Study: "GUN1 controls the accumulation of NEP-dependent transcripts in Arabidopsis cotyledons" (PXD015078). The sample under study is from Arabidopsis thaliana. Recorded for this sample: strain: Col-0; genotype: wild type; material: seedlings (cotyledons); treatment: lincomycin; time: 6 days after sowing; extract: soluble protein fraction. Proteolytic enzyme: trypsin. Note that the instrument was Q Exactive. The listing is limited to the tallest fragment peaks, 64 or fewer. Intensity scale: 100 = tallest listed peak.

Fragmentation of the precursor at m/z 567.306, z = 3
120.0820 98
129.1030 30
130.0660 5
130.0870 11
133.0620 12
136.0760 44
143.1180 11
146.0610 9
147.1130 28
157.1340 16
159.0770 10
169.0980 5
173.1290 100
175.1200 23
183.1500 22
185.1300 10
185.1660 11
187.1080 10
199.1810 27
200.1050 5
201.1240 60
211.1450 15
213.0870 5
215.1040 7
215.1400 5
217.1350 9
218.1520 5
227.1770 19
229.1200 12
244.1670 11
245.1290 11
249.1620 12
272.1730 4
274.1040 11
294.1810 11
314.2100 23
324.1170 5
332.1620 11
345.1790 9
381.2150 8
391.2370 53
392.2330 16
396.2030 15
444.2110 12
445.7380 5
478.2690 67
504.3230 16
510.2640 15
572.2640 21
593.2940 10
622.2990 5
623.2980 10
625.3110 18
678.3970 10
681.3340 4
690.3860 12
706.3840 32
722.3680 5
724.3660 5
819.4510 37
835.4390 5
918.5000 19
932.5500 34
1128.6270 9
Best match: ASDVAQPLVEADIPFK
Estimated confidence: 99%
Calculated mass: 1698.8829 Da; Matched intensity: 29%; Bonds covered: 10 of 15; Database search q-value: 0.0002; Precursor neutral mass: 1698.896 Da
Marked peaks: 120.0820 imm F | 391.2370 y(3) | 129.1030 y(1)-H2O | 147.1130 y(1) | 572.2640 b(6) | 918.5000 y(8) | 504.3230 y(4) | 444.2110 b(5) | 690.3860 y(6) | 294.1810 y(2) | 274.1040 b(3) | 130.0870 y(1)-NH3 | 159.0770 b(2) | 1128.6270 y(10)